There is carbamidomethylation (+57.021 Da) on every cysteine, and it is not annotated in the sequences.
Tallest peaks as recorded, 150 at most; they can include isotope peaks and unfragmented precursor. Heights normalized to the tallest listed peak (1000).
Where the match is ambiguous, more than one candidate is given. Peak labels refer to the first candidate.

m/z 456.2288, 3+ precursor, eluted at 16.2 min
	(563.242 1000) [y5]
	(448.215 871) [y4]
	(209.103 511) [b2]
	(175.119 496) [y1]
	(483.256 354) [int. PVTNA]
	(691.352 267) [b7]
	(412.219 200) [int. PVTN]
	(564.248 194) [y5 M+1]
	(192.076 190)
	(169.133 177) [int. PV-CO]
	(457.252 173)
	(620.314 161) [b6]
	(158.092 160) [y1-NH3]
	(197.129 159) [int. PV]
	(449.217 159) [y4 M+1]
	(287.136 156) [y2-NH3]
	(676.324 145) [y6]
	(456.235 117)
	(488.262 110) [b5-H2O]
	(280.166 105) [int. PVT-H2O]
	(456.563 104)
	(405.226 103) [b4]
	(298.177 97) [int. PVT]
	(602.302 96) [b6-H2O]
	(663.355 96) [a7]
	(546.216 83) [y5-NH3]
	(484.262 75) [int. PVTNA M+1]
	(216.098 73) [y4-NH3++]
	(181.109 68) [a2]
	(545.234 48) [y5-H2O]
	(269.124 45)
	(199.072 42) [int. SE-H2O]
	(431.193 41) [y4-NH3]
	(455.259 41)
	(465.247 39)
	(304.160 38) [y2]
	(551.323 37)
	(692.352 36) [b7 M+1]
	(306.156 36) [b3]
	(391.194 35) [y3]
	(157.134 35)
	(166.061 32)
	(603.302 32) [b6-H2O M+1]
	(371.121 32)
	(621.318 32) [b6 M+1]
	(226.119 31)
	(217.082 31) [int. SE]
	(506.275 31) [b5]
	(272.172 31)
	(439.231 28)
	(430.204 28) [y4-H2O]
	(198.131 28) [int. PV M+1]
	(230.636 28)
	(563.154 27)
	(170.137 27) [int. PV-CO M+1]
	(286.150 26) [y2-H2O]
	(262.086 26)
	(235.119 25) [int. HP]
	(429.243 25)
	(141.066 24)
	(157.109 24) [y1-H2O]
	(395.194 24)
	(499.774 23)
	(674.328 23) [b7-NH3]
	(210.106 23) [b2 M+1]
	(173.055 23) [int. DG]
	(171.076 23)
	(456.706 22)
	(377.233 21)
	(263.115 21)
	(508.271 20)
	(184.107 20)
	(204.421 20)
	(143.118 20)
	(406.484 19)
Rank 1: AHPVTNAIDGSER - secure
Mods: none | Molecular formula: C56H91N19O21 | Calculated monoisotopic mass: 1365.6637 Da | Precursor error: +0.6 ppm | Explained intensity: 83% | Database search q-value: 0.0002 | Order taken from the database: A1-H2

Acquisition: The sample derives from Homo sapiens. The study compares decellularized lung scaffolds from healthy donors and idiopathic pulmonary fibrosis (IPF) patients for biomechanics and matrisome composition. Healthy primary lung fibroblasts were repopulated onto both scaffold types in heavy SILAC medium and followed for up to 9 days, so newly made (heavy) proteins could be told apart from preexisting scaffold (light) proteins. Sample conditions: clinical group: healthy. Protease for the digest: trypsin. Fragmentation by HCD; spectra measured on Q Exactive.